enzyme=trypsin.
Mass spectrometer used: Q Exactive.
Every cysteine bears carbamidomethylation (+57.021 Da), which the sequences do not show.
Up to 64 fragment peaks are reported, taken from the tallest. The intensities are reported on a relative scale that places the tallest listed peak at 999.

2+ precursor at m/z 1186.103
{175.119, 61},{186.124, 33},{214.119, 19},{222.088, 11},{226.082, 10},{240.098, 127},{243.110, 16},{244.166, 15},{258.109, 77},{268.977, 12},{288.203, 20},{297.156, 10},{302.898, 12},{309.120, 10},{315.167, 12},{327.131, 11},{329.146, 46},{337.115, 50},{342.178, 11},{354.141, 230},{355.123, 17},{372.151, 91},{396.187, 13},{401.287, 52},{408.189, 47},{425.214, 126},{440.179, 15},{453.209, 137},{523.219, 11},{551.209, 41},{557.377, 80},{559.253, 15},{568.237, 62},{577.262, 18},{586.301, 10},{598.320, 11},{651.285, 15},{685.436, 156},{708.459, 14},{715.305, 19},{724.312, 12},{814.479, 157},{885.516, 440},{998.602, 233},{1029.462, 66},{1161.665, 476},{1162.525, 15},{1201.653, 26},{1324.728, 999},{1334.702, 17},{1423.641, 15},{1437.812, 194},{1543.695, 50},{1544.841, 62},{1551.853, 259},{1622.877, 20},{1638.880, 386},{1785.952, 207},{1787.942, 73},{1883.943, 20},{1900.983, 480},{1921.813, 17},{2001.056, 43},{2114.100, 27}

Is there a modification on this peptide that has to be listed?
None to report.

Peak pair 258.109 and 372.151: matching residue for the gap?
Spacing 114.042 -> asparagine (N), residue mass 114.043.

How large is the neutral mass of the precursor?
It is 2370.191 Da, since (m/z − 1.00728) × 2 gives that value.

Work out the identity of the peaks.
[(175.12, "y1"), (186.12, "internal NV-CO"), (214.12, "internal NV"), (240.10, "b2-H2O"), (243.11, "internal QN"), (258.11, "b2"), (288.20, "y2"), (297.16, "internal SNI-H2O"), (315.17, "internal SNI"), (327.13, "internal YY"), (329.15, "internal NVD"), (342.18, "internal QNV"), (354.14, "b3-H2O"), (355.12, "b3-NH3"), (372.15, "b3"), (401.29, "y3"), (453.21, "b4-H2O"), (557.38, "y5"), (568.24, "b5-H2O"), (685.44, "y6"), (715.31, "b6-H2O"), (814.48, "y7"), (885.52, "y8"), (998.60, "y9"), (1029.46, "b9-H2O"), (1161.67, "y10"), (1324.73, "y11"), (1437.81, "y12"), (1551.85, "y13"), (1638.88, "y14"), (1785.95, "y15"), (1883.94, "y16-NH3"), (1900.98, "y16"), (2114.10, "y18")]

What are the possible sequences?
- EQNVDFSNIYYIAEQGVLIR, 99%

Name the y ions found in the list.
y1, y2, y3, y5, y6, y7, y8, y9, y10, y11, y12, y13, y14, y15, y16 and y18.